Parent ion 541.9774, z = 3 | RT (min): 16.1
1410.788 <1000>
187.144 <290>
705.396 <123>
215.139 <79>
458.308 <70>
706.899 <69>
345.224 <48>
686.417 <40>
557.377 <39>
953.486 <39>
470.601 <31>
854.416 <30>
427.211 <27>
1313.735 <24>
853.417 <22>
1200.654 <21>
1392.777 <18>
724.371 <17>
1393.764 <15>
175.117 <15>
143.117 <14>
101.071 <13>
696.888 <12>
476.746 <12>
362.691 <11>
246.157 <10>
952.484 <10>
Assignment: TLPIRQNDEVIVAR - 99%
Calculated monoisotopic mass: 1622.9104 Da
Precursor error: -0.0 ppm
Explained intensity: 38%
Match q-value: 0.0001
Observed mass: 1622.910 Da
Order not fixed by the main ion series: T1-L2, P3-D8
Annotation: Q immonium (101.07); y1 (175.12); a2 (187.14); b2 (215.14); y2 (246.16); y3 (345.22); y4 (458.31); y12+++ (470.60); y5 (557.38); y6 (686.42); y12-NH3++ (696.89); y12++ (705.40); internal-PIRQND (724.37)

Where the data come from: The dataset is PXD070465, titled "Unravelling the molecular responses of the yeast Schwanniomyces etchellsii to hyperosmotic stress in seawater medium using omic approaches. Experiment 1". Experimental condition: organism: Schwanniomyces etchellsii; strain: CECT 11406; material: yeast cells. The protein sample was treated with trypsin for digestion. MS/MS acquired on TripleTOF 6600+.